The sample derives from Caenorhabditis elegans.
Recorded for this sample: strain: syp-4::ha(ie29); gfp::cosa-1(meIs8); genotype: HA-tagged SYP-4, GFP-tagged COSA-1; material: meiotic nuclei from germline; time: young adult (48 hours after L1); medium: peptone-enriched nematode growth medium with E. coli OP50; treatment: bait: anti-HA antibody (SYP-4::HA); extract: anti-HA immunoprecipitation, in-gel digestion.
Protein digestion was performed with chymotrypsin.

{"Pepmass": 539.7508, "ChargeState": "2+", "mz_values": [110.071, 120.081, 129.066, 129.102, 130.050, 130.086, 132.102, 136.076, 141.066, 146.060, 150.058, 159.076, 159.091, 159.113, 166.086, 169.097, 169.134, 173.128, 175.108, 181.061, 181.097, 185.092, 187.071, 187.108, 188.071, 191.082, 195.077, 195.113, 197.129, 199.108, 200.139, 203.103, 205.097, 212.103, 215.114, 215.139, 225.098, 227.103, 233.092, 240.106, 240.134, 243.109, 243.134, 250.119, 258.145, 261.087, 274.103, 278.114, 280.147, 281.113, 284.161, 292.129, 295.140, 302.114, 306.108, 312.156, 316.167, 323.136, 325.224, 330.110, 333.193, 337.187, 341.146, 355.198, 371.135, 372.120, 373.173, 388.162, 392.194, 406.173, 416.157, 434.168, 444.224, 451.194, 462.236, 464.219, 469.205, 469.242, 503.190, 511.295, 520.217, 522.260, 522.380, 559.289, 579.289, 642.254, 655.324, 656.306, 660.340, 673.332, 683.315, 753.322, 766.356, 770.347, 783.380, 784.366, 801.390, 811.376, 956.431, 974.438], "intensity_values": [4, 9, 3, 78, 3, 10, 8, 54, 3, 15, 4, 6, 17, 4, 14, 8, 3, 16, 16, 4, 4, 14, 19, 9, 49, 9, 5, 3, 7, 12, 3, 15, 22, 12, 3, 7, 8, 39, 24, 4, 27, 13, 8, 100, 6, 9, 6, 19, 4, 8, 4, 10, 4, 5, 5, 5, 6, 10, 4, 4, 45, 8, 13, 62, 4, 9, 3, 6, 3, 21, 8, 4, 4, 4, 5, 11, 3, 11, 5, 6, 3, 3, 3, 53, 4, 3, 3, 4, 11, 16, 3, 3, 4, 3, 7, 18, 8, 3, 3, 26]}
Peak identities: 205.097 [y1 +W] | 333.193 [y2 +K] | 462.236 [y3 +E] | 559.289 [y4 +P] | 280.147 [y4 2+] | 673.332 [y5 +N] | 801.390 [y6 +Q] | 278.114 [b2 +NY] | 406.173 [b3 +Q] | 520.217 [b4 +N] | 316.167 [y2-NH3] | 444.224 [y3-H2O] | 655.324 [y5-H2O] | 656.306 [y5-NH3] | 783.380 [y6-H2O] | 784.366 [y6-NH3] | 392.194 [y6-H2O 2+] | 261.087 [b2-NH3] | 388.162 [b3-H2O] | 503.190 [b4-NH3] | 250.119 [a2] | 323.136 [int NPE-H2O] | 337.187 [int PEK-H2O] | 341.146 [int NPE] | 355.198 [int PEK] | 469.205 [int QNPE] | 469.242 [int NPEK] | 136.076 [Y immonium] | 159.091 [W immonium]
Leading candidate: NYQNPEKW
Chance of being right: 99%
PTMs: none
Formula: C49H67N13O15
Calculated monoisotopic mass: 1077.4880 Da
Error: -0.8 ppm
Share of listed intensity explained: 44%
Bond coverage: 6 of 7
Organism: Caenorhabditis elegans
Observed mass: 1077.487 Da
Residues the ladder does not order: N1-Y2